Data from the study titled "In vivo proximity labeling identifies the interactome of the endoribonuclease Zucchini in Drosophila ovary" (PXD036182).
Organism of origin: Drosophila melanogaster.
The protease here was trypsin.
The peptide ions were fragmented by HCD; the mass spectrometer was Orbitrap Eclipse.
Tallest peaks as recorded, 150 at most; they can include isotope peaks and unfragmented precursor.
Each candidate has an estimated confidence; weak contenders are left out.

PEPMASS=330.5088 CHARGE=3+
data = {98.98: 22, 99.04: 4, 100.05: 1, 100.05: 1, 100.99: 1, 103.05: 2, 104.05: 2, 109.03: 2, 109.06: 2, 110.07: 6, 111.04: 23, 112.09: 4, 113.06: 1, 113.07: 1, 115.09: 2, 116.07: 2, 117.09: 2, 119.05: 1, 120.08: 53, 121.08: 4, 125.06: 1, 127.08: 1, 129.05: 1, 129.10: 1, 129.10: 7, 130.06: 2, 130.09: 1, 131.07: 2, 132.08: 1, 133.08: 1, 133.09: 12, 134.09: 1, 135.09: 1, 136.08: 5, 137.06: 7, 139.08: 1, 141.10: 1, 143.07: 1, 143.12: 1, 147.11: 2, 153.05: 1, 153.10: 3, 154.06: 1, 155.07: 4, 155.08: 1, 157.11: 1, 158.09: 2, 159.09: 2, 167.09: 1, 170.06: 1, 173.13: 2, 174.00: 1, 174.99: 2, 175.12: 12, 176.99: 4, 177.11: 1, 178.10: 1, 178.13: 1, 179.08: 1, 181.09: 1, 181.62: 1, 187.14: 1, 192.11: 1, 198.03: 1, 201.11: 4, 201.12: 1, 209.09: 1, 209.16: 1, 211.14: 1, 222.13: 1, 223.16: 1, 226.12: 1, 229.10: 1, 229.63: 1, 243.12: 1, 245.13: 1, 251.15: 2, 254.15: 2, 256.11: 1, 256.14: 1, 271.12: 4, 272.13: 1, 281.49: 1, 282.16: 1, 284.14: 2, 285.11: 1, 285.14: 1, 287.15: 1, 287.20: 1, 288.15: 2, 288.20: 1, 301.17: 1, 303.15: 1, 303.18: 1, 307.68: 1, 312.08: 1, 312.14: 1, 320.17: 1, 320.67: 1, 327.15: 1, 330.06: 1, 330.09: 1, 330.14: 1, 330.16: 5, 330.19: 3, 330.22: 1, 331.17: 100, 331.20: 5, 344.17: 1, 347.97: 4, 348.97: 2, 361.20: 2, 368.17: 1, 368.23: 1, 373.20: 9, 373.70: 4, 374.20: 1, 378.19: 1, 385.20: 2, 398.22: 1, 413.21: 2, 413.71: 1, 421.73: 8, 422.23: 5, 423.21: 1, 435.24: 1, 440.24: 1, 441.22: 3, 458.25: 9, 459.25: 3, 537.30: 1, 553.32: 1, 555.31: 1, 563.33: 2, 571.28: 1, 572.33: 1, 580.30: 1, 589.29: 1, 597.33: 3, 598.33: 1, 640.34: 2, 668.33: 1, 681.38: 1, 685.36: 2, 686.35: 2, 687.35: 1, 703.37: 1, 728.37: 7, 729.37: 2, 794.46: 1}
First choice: FPMRPWR
Posterior probability: 99%
Next best: none
Modifications: none
Calculated mass: 988.5065 Da
Bonds covered: 6 of 6
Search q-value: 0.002
Residues the ladder does not order: none
What each peak is: 175.12 is y1; 361.20 is y2; 458.25 is y3; 229.63 is y3²⁺; 307.68 is y4²⁺; 373.20 is y5²⁺; 421.73 is y6²⁺; 281.49 is y6³⁺; 245.13 is b2; 157.11 is y1-H2O; 158.09 is y1-NH3; 344.17 is y2-NH3; 440.24 is y3-H2O; 441.22 is y3-NH3; 597.33 is y4-NH3; 728.37 is y5-NH3; 413.21 is y6-NH3²⁺; 385.20 is internal PMR; 571.28 is internal MRPW; 668.33 is internal PMRPW; 104.05 is immonium M; 112.09 is immonium R-NH3; 120.08 is immonium F; 159.09 is immonium W; 121.08 is immonium F 13C; 373.70 is y5²⁺ 13C; 374.20 is y5²⁺ 13C2; 413.71 is y6-NH3²⁺ 13C; 422.23 is y6²⁺ 13C; 459.25 is y3 13C; 598.33 is y4-NH3 13C; 729.37 is y5-NH3 13C